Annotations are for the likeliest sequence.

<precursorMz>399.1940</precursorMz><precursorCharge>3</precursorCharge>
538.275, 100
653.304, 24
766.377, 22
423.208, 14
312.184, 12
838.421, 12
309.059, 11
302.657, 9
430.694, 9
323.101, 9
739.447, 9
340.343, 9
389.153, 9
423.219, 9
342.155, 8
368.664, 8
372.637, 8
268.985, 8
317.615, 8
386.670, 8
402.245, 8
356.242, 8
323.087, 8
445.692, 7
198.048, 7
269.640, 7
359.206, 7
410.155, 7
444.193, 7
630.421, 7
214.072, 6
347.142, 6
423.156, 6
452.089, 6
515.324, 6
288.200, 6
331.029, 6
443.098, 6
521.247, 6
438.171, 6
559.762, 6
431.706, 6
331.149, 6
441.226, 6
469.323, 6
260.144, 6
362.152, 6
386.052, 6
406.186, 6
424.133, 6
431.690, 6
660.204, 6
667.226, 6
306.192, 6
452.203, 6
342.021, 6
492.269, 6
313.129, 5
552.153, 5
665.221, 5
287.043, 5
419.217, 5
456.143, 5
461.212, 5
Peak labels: 269.640 y4++ | 312.184 y2 | 423.208 y3-H2O | 441.226 y3 | 461.212 y7-NH3++ | 521.247 y4-NH3 | 538.275 y4 | 653.304 y5
Proposed peptide: EKERDPEHR
P(correct): 80%
Other contenders: n/a
Neutral mass: 1194.560 Da

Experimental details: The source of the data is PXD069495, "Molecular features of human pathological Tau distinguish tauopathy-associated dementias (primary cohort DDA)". The analysed material came from Homo sapiens. The sample: material: cerebral cortex; clinical group: chronic traumatic encephalopathy; extract: sarkosyl-insoluble fraction. The digest was prepared with trypsin. Acquisition instrument: timsTOF Pro.